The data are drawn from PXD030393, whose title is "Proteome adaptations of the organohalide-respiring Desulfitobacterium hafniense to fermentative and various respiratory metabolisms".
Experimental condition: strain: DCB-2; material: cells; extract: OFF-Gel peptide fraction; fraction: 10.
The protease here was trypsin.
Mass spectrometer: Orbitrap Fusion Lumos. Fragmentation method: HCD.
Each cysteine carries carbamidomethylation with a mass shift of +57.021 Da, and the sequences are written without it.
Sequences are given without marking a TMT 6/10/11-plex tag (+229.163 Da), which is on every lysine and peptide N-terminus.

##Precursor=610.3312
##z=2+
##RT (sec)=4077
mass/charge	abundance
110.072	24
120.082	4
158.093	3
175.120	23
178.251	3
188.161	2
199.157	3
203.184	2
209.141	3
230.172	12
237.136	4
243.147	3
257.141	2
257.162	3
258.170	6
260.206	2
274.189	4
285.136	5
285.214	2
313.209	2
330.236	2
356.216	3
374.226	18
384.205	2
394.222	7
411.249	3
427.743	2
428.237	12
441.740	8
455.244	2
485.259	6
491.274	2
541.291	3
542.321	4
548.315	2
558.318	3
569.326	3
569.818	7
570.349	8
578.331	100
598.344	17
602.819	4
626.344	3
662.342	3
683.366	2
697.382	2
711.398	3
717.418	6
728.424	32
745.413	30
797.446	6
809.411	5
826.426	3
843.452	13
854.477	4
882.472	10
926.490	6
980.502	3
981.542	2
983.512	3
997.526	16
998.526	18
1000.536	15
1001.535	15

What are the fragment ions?
578.33 precursor-CH4SO^2, 728.42 y_6, 745.41 b_5-CH4SO, 110.07 imm. H, 175.12 y_1, 598.34 b_4-CH4SO, 843.45 y_7, 428.24 b_2-CH4SO, 230.17 whole tag, 882.47 b_6-CH4SO, 394.22 y_3-NH3, 485.26 b_3-CH4SO, 809.41 b_5, 274.19 y_2, 120.08 imm. F, 662.34 b_4, 257.16 y_2-NH3, 541.29 y_4-NH3, 711.40 y_6-NH3, 411.25 y_3, 558.32 y_4, 826.43 y_7-NH3, 158.09 y_1-NH3, 455.24 internal-GIFH, 981.54 b_7-CH4SO, 384.21 internal-FHV

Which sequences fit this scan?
{"M[+15.9949]DGIFHVR": 0.99}

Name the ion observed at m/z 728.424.
At m/z 728.424 the ion is y_6, which denotes the last 6 residues (GIFHVR), charge 1+.

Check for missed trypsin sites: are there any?
It has none.

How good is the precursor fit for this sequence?
Computed m/z 610.3264, giving +7.9 ppm error.